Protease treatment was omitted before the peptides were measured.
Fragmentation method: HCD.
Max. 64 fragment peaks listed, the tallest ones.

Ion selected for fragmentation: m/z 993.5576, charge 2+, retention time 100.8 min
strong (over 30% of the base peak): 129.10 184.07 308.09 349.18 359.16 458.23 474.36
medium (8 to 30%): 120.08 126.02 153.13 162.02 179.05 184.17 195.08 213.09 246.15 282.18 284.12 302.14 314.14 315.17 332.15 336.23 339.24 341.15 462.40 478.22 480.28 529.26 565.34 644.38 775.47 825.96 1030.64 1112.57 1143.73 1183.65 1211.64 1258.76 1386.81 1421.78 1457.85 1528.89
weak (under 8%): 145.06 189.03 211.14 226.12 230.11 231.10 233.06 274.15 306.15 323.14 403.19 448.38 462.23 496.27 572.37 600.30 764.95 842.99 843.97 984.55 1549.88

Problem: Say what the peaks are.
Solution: 565.34 (y5+) | 775.47 (y7+) | 1030.64 (y9+) | 1143.73 (y10+) | 572.37 (y10++) | 1258.76 (y11+) | 1386.81 (y12+) | 1457.85 (y13+) | 1528.89 (y14+) | 764.95 (y14++) | 842.99 (y16++) | 231.10 (b2+) | 302.14 (b3+) | 359.16 (b4+) | 458.23 (b5+) | 529.26 (b6+) | 600.30 (b7+) | 1112.57 (b11+) | 1211.64 (b12+) | 1421.78 (b14+) | 1549.88 (b15+) | 825.96 (b16++) | 213.09 (b2-H2O+) | 284.12 (b3-H2O+) | 341.15 (b4-H2O+) | 1183.65 (a12+) | 984.55 (prec-H2O++) | 211.14 (int PL) | 230.11 (int TAG) | 306.15 (int TGF) | 339.24 (int PLK) | 644.38 (int PLKTGF) | 120.08 (imm F)

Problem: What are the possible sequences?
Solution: (ac)-STAGVAAQDIRVPLKTGFL
Estimated probability: 0.99

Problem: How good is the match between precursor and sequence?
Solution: We calculate m/z 993.5546, so the error is +3.1 ppm.

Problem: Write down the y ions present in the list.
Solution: y5, y7, y9, y10, y11, y12, y13, y14 and y16.